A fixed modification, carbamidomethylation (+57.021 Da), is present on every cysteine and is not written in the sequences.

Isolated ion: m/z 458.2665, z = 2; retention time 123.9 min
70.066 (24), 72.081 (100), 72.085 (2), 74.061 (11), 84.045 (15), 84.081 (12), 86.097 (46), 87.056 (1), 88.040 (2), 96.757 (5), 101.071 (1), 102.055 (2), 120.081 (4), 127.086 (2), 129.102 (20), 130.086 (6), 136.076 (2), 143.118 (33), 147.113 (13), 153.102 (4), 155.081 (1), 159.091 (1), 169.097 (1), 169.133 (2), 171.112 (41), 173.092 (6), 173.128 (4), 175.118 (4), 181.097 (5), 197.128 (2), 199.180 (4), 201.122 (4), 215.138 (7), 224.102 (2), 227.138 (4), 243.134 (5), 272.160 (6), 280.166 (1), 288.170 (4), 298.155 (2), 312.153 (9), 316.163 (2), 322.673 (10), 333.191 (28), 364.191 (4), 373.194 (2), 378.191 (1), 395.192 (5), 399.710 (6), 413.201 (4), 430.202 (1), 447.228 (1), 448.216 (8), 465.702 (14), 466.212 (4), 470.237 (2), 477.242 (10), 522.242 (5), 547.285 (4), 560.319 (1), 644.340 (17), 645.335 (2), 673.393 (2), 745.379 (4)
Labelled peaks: 175.118 [y1 +R], 333.191 [y3 +AS], 447.228 [y4 +N], 560.319 [y5 +L], 673.393 [y6 +L], 243.134 [b2 +IE], 316.163 [y3-NH3], 430.202 [y4-NH3], 215.138 [a2], 84.045 [E-H2O immonium], 86.097 [L/I immonium], 87.056 [N immonium], 102.055 [E immonium]
Possible peptides:
1. IELLNASR | 0.98
Intensity explained: 21%; Cleavages seen: 5 of 7; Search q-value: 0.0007; Observed mass: 914.518 Da; Order not shown by the fragments: I1-E2, A6-S7
Apparently also in the isolation window: VATPVDWK, 2+, precursor 458.25. Ions: 147.113 [y1], 171.112 [b2], 272.160 [b3], 448.216 [y3], 547.285 [y4], 644.340 [y5]

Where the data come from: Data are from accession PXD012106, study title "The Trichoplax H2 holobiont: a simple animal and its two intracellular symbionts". The sample is from Trichoplax sp. H2. Peptides were produced with trypsin as the protease. How were the spectra acquired? On Q Exactive, using HCD.